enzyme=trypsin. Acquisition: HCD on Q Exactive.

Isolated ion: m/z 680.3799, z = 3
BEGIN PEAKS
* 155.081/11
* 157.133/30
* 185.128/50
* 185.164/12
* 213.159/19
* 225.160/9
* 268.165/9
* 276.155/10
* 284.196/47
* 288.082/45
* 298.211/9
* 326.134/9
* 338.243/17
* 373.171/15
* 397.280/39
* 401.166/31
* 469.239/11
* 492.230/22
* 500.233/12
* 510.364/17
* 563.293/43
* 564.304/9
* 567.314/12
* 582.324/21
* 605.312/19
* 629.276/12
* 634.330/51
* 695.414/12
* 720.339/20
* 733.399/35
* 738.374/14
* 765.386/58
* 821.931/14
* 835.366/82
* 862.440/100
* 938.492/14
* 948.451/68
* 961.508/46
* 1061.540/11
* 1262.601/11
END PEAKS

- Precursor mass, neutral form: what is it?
  Mass (neutral) 2038.118 Da, computed as (m/z − 1.00728) × 3.

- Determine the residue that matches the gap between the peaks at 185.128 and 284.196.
  Peak-to-peak difference 99.068; matches valine (V), residue mass 99.068.

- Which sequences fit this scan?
    ALVLLPGLSNLIDDISEEK (near certain)

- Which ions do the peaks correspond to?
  [(835.366, "y7"), (948.451, "y8"), (765.386, "y14++"), (185.128, "b2"), (284.196, "b3"), (397.280, "b4"), (157.133, "a2"), (492.230, "y4"), (582.324, "PGLSNL internal"), (720.339, "y6"), (213.159, "LV internal"), (605.312, "y5"), (510.364, "b5"), (821.931, "y15++"), (185.164, "LV-CO internal"), (155.081, "PG internal"), (1262.601, "y11"), (469.239, "PGLSN internal"), (1061.540, "y9"), (276.155, "y2"), (268.165, "LPG internal")]